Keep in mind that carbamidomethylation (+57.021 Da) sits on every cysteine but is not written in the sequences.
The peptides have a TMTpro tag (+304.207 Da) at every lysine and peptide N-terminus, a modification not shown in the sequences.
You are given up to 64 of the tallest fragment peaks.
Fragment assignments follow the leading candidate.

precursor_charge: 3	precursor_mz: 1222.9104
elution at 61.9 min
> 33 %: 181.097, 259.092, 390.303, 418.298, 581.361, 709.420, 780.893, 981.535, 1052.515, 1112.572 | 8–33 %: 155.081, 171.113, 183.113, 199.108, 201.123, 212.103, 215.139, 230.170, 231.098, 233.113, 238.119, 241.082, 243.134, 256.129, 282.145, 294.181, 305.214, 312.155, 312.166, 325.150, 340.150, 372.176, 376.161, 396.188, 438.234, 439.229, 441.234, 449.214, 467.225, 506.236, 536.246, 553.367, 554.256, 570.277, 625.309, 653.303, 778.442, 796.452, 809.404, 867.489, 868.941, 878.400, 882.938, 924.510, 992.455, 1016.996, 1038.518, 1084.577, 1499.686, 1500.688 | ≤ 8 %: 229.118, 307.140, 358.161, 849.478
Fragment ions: b1+ at 418.30, b7+ at 981.54, b8+ at 1112.57, a1+ at 390.30, b2+ at 581.36, b3+ at 709.42, y2+ at 233.11, GPT-H2O internal at 238.12, intact tag at 305.21, b4+ at 796.45, PPSGGA internal at 467.23, b5+ at 867.49, EEV-H2O internal at 340.15, b6+ at 924.51, a8+ at 1084.58, y16+ M+1 at 1500.69, y16+ at 1499.69, IEE internal at 372.18, PTIEE internal at 570.28, PGG internal at 212.10, GPT internal at 256.13, PPS internal at 282.15, b4-H2O+ at 778.44, PPSGG internal at 396.19, PTIE internal at 441.23, a2+ at 553.37, EEV internal at 358.16, b5-H2O+ at 849.48
Suggested sequence: LYQSAGGMPGGM[+15.9949]PGGFPGGGAPPSGGASSGPTIEEVD, probability 90%
Mods: oxidation on M12
Elemental formula: C151[13C]7H241N39[15N]2O55S2
Precursor error: +4.2 ppm
Intensity explained: 50%
Neutral mass: 3665.709 Da
Residues whose order the peaks leave open: P9-A21, P22-E35, V36-D37

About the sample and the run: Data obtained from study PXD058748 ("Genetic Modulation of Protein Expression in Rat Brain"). Source organism: Rattus norvegicus. Sample details: material: whole brain. Protein cleavage by trypsin. Instrument used: Orbitrap Fusion. Fragmentation used: HCD.